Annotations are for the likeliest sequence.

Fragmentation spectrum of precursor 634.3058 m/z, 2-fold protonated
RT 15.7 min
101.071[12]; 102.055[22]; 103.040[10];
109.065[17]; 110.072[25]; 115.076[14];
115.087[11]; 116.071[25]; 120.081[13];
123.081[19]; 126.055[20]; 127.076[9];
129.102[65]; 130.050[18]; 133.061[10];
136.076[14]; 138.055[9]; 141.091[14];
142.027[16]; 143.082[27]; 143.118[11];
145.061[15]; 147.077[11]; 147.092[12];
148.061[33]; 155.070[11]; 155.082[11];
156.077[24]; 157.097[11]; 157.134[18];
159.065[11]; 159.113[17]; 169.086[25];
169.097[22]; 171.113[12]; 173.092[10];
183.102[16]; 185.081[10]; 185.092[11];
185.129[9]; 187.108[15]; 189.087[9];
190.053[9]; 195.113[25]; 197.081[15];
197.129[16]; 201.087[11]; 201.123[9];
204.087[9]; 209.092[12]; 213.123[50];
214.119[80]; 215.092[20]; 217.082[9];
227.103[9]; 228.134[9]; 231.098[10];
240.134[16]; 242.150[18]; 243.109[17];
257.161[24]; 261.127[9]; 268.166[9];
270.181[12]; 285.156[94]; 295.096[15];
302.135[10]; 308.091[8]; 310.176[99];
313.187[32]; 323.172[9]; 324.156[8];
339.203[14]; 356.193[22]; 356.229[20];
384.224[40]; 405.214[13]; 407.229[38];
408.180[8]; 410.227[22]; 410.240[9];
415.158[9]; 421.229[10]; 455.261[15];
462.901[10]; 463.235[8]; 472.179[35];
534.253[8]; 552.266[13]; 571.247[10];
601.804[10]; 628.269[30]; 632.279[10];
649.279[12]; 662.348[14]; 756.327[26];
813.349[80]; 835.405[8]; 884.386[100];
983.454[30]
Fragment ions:
- 156.077: y1
- 243.109: y2
- 415.158: y4
- 472.179: y5
- 571.247: y6
- 628.269: y7
- 756.327: y9
- 813.349: y10
- 884.386: y11
- 983.454: y12
- 143.082: b2
- 214.119: b3
- 285.156: b4
- 384.224: b5
- 455.261: b6
- 115.087: a2
- 257.161: a4
- 356.229: a5
- 228.134: int(VAG)
- 242.150: int(AAV)
- 313.187: int(AAAV)
- 110.072: Imm-H
Likeliest peptide: AAAAVAGGAGVGGDSH
Match confidence: almost certain, 99%
PTMs: none
Chemical formula: C51H82N18O20
Error: +1.4 ppm
Backbone bonds with an ion: 12 of 15
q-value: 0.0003

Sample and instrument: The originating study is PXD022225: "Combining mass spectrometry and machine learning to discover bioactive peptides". The material is from Mus musculus. The sample: material: brain; strain: C57BL/KS; genotype: Lepr db/+; health: lean control; time: age 15 weeks. Proteolytic digestion was not part of the sample preparation. Peptide fragmentation: HCD.